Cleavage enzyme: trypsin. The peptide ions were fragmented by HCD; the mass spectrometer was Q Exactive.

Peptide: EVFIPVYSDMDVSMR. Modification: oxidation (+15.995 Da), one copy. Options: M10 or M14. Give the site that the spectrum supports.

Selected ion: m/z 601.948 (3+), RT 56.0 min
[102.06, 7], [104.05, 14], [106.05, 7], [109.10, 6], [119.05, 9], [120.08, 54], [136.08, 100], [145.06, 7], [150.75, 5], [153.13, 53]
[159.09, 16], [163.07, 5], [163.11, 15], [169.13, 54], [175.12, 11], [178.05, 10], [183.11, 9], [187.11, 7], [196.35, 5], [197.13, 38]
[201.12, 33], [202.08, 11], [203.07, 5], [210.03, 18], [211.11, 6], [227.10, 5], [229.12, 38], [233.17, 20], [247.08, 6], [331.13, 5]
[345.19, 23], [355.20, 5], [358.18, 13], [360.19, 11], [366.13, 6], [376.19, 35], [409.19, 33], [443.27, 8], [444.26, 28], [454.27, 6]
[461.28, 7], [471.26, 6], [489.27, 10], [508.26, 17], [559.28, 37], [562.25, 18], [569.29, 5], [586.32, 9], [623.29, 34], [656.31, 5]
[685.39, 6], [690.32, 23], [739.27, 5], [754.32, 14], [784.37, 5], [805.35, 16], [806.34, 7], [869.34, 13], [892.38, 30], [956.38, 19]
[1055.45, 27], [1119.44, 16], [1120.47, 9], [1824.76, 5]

A modification at M14 accounts for y3+ at 409.19, y4+ at 508.26 and y5+ at 623.29, whereas one at M10 does not. The modification is on M14: EVFIPVYSDMDVSM(ox)R.

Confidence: confident, 99%
Peak identities:
175.12,y1+
409.19,y3+
508.26,y4+
623.29,y5+
754.32,y6+
869.34,y7+
956.38,y8+
1119.44,y9+
229.12,b2+
376.19,b3+
489.27,b4+
586.32,b5+
685.39,b6+
345.19,y3-CH4SO+
444.26,y4-CH4SO+
559.28,y5-CH4SO+
690.32,y6-CH4SO+
805.35,y7-CH4SO+
892.38,y8-CH4SO+
1055.45,y9-CH4SO+
211.11,b2-H2O+
358.18,b3-H2O+
471.26,b4-H2O+
102.06,a1+
201.12,a2+
461.28,a4+
169.13,internal PV-CO
187.11,internal VS
197.13,internal PV
203.07,internal SD
247.08,internal DM
360.19,internal PVY
366.13,internal YSD
562.25,internal PVYSD
104.05,imm(M)
120.08,imm(F)
136.08,imm(Y)